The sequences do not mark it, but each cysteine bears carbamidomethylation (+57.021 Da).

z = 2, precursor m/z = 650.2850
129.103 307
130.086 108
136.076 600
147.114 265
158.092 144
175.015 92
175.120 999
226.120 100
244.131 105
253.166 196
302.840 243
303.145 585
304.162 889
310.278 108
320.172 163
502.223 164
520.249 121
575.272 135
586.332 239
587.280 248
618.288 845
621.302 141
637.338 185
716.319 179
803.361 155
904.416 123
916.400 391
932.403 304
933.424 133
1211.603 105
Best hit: YRAEEM[+15.9949]AEER
Confidence in the match: fairly high
Close rivals: none close
Monoisotopic mass: 1298.5561 Da
Error: -0.5 ppm
Explained intensity: 62%
Bonds covered: 4 of 9
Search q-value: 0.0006
Protein match: ATP-dependent protease ATPase subunit HslU (hslU, B4F171)
Species: Proteus mirabilis
Annotated peaks:
129.103 307 ?
130.086 108 ?
136.076 600 Y immonium
147.114 265 ?
158.092 144 y1-17
175.015 92 ?
175.120 999 y1
226.120 100 ?
244.131 105 ?
253.166 196 ?
302.840 243 ?
303.145 585 b2-17
304.162 889 y2
310.278 108 ?
320.172 163 b2
502.223 164 ?
520.249 121 b4
575.272 135 ?
586.332 239 ?
587.280 248 y5-64
618.288 845 p-64^2
621.302 141 ?
637.338 185 ?
716.319 179 y6-64
803.361 155 ?
904.416 123 ?
916.400 391 y8-64
932.403 304 ?
933.424 133 ?
1211.603 105 ?

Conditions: The study's record names Candida albicans and Proteus mirabilis HI4320. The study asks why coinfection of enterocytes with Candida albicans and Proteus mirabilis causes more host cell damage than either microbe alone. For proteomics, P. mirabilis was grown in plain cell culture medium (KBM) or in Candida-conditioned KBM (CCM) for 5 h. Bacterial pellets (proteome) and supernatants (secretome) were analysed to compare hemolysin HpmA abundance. Experimental condition: strain: HI4320; medium: KBM cell culture medium; treatment: none (unconditioned medium); time: 5 h. The enzyme used for digestion was trypsin. Recorded on Q Exactive HF.